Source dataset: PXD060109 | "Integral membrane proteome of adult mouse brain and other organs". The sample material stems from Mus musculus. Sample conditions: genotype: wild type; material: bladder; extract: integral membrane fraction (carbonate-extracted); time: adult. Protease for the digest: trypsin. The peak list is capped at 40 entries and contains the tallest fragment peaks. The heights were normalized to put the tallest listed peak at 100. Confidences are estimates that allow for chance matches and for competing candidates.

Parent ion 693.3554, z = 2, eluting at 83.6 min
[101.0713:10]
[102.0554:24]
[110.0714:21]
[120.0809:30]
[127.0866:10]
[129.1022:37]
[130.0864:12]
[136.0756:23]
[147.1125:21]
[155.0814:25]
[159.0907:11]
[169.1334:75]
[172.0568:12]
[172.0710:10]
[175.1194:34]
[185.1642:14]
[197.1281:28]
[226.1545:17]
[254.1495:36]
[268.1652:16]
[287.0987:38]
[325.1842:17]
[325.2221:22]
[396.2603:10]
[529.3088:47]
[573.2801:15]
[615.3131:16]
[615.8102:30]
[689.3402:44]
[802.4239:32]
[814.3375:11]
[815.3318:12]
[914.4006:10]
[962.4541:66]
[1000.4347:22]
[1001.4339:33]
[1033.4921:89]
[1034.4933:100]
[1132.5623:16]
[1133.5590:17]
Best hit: VGPVAC(cam)LC(cam)PGLSR
Conf.: high
Runners-up: -
Theoretical neutral mass: 1384.6955 Da
Error: +0.5 ppm
Share of listed intensity explained: 53%
Bond coverage: 8 of 12
Protein: LRRN4 C-terminal-like protein (Lrrn4cl, Q3TYX2)
Position in protein: 66-78
Measured neutral mass: 1384.696 Da
Order taken from the database: V1-G2, P9-S12
Annotation:
[101.0713:10] ?
[102.0554:24] ?
[110.0714:21] ?
[120.0809:30] ?
[127.0866:10] ?
[129.1022:37] a2
[130.0864:12] ?
[136.0756:23] ?
[147.1125:21] ?
[155.0814:25] ?
[159.0907:11] ?
[169.1334:75] ?
[172.0568:12] ?
[172.0710:10] ?
[175.1194:34] y1
[185.1642:14] ?
[197.1281:28] ?
[226.1545:17] a3
[254.1495:36] b3
[268.1652:16] int PVA
[287.0987:38] ?
[325.1842:17] int GPVA
[325.2221:22] ?
[396.2603:10] ?
[529.3088:47] y5
[573.2801:15] ?
[615.3131:16] y11²⁺
[615.8102:30] ?
[689.3402:44] y6
[802.4239:32] y7
[814.3375:11] ?
[815.3318:12] ?
[914.4006:10] ?
[962.4541:66] y8
[1000.4347:22] ?
[1001.4339:33] ?
[1033.4921:89] y9
[1034.4933:100] y9 13C
[1132.5623:16] y10
[1133.5590:17] y10 13C